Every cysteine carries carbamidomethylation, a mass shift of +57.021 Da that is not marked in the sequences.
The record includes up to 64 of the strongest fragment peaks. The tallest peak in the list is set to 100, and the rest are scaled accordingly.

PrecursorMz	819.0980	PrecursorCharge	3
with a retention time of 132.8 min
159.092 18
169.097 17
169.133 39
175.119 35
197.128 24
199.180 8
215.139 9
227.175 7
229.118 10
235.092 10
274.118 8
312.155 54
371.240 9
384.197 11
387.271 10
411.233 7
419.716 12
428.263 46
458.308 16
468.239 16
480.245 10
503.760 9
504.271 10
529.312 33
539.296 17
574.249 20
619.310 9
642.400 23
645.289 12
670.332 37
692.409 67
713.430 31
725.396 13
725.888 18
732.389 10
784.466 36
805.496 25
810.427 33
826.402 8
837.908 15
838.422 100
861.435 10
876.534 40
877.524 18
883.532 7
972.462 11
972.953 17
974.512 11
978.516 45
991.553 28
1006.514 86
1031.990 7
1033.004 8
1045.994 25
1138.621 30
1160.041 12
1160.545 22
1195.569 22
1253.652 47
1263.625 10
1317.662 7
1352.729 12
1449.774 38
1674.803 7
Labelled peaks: y1 +R 175.119, y3 +VL 387.271, y4 +A 458.308, y6 +YA 692.409, y7 +I 805.496, y8 +A 876.534, y9 +D 991.553, y10 +F 1138.621, y11 +D 1253.652, y12 +V 1352.729, y13 +P 1449.774, y13++ 725.396, b5 539.296, b6 +M 670.332, b7++ +P 384.197, b8 +A 838.422, b8++ 419.716, b9++ +P 468.239, b10 +A 1006.514, b10++ 503.760, b13 +PVD 1317.662, a8 810.427, a10 978.516, int PA 169.097, int PV-CO 169.133, int PV 197.128, int PVD 312.155, int PAPVD 480.245, int PVDFD 574.249, int PVDFDA 645.289
Putative peptide: RPVGEMPAPAPVDFDAIYAAVLR (very strong, 99%)
Chemical formula: C112H175N29O31S
Monoisotopic mass: 2454.2730 Da
Explained intensity: 64%
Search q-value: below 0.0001
Species: Ruegeria pomeroyi
Observed mass: 2454.272 Da
Stretches of unproven order: R1-E5, Y18-A19, V21-L22

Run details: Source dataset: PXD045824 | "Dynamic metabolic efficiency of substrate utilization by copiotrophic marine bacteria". The study covers Alteromonas macleodii and Ruegeria pomeroyi DSS-3. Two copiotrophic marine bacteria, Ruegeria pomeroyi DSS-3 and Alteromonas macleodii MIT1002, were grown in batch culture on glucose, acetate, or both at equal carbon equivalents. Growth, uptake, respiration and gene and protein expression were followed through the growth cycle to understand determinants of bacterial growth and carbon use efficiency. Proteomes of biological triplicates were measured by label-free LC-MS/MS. Peptides were generated by digestion with trypsin. The spectra were recorded on Orbitrap Fusion.